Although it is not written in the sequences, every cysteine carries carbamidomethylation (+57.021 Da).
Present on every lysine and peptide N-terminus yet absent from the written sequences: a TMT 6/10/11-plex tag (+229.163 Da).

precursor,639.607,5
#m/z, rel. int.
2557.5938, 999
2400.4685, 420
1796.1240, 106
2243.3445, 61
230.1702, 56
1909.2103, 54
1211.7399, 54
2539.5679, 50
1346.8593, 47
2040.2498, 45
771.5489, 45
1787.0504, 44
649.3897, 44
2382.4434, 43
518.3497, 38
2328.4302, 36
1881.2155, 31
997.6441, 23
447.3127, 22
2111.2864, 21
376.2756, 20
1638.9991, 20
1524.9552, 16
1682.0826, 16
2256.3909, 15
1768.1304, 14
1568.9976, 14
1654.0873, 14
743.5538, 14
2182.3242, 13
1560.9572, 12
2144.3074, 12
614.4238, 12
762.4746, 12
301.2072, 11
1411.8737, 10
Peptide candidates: {"GRSDTLIKPVLVKPEGVLVEK": "60%", "something else": "40%"}
Neutral mass: 3192.999 Da
Explained peaks:
* 376.2756 = y1+ +K
* 1768.1304 = y12+
* 1638.9991 = b11+
* 230.1702 = tag ion

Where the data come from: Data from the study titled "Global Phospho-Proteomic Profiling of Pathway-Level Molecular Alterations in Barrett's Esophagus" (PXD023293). This one is from Homo sapiens. Sample details: material: esophageal biopsy; multiplexed: Barrett's esophagus, paired adjacent normal and non-Barrett's control biopsies. Proteolytic enzyme: trypsin. The mass spectrometer used for acquisition was Q Exactive HF-X. These are deconvoluted peaks, so an ion of higher charge, the precursor included, can appear at its 1+ m/z.